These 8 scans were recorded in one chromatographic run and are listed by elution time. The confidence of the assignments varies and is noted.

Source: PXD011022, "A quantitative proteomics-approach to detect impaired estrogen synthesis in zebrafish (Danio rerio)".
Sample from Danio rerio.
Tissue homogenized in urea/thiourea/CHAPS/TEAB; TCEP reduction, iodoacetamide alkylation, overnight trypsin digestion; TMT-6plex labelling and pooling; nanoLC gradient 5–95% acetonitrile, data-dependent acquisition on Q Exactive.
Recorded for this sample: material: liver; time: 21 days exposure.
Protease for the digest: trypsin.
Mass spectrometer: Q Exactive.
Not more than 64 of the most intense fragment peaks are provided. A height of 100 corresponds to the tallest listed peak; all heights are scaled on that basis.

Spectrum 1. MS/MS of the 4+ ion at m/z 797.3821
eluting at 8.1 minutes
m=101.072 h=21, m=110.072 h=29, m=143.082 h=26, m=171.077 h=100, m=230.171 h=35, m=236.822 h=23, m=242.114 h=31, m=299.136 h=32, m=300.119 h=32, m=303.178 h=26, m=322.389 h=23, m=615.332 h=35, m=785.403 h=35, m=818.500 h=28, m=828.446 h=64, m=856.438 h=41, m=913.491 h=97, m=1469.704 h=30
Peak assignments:
171.077	internal P[+15.9949]G
913.491	y10
828.446	a8
856.438	b8
230.171	cleaved tag
785.403	b7
615.332	b5
299.136	internal P[+15.9949]GQ
300.119	internal GEP[+15.9949]
242.114	internal PSG
1469.704	y16
110.072	immonium H
303.178	y3
143.082	internal P[+15.9949]G-CO
101.072	immonium Q
Hits:
1) [+229.1629]-GPSGSP[+15.9949]GAP[+15.9949]GAQGLQGHAGEP[+15.9949]GEP[+15.9949]GQAGAIGAR - 35%

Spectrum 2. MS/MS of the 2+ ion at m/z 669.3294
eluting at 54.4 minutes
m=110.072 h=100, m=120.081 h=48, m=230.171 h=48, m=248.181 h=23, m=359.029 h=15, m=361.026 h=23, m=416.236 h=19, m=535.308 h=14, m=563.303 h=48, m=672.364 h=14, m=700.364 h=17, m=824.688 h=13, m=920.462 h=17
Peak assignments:
110.072	immonium H
563.303	b3
230.171	cleaved tag
120.081	immonium F
416.236	b2
700.364	b4
535.308	a3
672.364	a4
Hits:
1) [+229.1629]-EGFHFEETL - 45%

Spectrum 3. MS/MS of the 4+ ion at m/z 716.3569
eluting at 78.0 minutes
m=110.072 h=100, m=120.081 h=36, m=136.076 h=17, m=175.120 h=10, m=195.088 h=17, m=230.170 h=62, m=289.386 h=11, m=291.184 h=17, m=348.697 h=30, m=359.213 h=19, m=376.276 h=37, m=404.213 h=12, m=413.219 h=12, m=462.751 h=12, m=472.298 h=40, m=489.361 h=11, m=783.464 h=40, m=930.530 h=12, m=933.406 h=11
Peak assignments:
110.072	immonium H
230.170	cleaved tag
783.464	y4
472.298	b2
376.276	y1
120.081	immonium F
348.697	b4++
359.213	b1
195.088	internal GH
136.076	immonium Y
462.751	b6++
930.530	y5
404.213	b5-H2O++
413.219	b5++
489.361	y2
Hits:
1) [+229.1629]-ELHSEVDSVFSYDGHFYMIK[+229.1629] as its M+1 isotope - 90%
Protein match: Hemopexin (hpx, Q6PHG2)

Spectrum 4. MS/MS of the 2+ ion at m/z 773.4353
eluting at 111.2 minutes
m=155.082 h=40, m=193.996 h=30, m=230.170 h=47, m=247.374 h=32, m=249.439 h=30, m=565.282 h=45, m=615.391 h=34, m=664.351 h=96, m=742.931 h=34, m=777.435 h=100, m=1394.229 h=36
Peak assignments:
777.435	b5
664.351	b4
230.170	cleaved tag
565.282	b3
155.082	internal GP
Hits:
1) [+229.1629]-DYGVLLEGPGIAL - 75%

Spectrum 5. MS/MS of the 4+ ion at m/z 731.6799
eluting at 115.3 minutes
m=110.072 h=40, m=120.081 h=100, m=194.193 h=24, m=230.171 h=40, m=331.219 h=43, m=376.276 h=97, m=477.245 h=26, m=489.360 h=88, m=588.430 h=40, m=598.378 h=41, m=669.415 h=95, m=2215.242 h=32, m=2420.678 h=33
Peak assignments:
120.081	immonium F
376.276	y1
669.415	b5
489.360	y2
331.219	b1
598.378	b4
230.171	cleaved tag
588.430	y3
110.072	immonium H
477.245	internal PLHE
Hits:
1) [+229.1629]-TPIGAFNGTLSSVPLHELGTLVIK[+229.1629] as its M+1 isotope - 85%
Protein match: Acat2 protein (acat2, Q7ZU18)

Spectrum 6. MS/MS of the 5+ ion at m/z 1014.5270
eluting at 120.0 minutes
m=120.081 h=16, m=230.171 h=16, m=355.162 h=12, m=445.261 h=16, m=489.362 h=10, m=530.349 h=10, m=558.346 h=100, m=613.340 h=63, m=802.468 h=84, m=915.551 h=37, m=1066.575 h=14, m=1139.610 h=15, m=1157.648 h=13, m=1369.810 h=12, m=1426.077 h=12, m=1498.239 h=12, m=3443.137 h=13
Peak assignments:
558.346	b3
802.468	b5
613.340	y5
915.551	b6
120.081	immonium F
445.261	b2
230.171	cleaved tag
1139.610	y17++
1157.648	b8
1369.810	b10
530.349	a3
Hits:
1) [+229.1629]-TNIPFLQNVLSNNQFLN[+0.9840]GTVDTQFIDENSDLFNLK[+229.1629]PVQNR as its M+2 isotope - 35%
2) [+229.1629]-TNIPFLQNVLSNN[+0.9840]QFLNGTVDTQFIDENSDLFNLK[+229.1629]PVQNR as its M+2 isotope - 5%
3) [+229.1629]-TNIPFLQNVLSN[+0.9840]NQFLNGTVDTQFIDENSDLFNLK[+229.1629]PVQNR as its M+2 isotope - 5%

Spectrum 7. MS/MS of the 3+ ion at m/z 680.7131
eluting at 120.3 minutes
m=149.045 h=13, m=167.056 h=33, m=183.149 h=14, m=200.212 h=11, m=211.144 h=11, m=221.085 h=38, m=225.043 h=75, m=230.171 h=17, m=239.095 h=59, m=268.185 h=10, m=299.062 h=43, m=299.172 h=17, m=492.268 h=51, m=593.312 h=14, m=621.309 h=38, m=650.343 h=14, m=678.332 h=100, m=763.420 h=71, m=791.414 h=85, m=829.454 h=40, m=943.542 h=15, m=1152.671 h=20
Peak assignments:
678.332	b4
791.414	b5
763.420	a5
492.268	b2
829.454	y8
621.309	b3
1152.671	y11
299.172	internal LNA
230.171	cleaved tag
593.312	a3
183.149	internal LP-CO
211.144	internal LP
Hits:
1) [+229.1629]-FDEGLPPILNALEVAGR - 90%
Mass error: -3.9 ppm
Protein match: ATP synthase subunit beta (atp5f1b, A8WGC6)

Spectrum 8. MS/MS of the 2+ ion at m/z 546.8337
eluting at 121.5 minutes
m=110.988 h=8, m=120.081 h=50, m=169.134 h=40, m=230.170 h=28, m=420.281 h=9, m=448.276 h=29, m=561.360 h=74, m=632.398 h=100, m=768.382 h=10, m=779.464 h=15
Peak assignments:
632.398	b4
561.360	b3
120.081	immonium F
448.276	b2
230.170	cleaved tag
779.464	b5
420.281	a2
Hits:
1) [+229.1629]-FALAFPVV - 98%
Mass error: -4.9 ppm
Protein match: Succinate dehydrogenase cytochrome b560 subunit, mitochondrial (sdhc, B0S5Q2)